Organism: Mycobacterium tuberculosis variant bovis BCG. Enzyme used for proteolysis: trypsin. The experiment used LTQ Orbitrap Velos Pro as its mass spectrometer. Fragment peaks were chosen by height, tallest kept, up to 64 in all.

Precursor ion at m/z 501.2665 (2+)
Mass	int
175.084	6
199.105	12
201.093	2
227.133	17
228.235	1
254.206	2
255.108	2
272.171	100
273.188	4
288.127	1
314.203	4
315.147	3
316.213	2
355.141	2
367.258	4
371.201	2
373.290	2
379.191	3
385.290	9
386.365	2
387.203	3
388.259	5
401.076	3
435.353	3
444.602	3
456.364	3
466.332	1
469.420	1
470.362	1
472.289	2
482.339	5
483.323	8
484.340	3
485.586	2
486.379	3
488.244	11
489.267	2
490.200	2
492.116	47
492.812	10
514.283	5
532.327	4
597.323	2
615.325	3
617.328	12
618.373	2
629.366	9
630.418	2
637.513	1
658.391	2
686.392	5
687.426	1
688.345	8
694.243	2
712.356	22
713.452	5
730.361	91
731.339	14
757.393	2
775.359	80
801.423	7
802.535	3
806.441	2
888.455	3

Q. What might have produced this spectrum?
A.
1) LLSAETDPR (very strong)

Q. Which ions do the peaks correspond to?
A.
272.171	y2
314.203	b3
379.191	y7-H2O^2+
387.203	y3
488.244	y4
514.283	b5
597.323	b6-H2O
615.325	b6
688.345	y6
712.356	b7-H2O
730.361	b7
775.359	y7
888.455	y8

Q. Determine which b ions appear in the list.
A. b3, b5, b6 and b7.

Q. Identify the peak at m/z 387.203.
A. m/z 387.203 is due to y3, that is, the last 3 residues (DPR), charge 1+.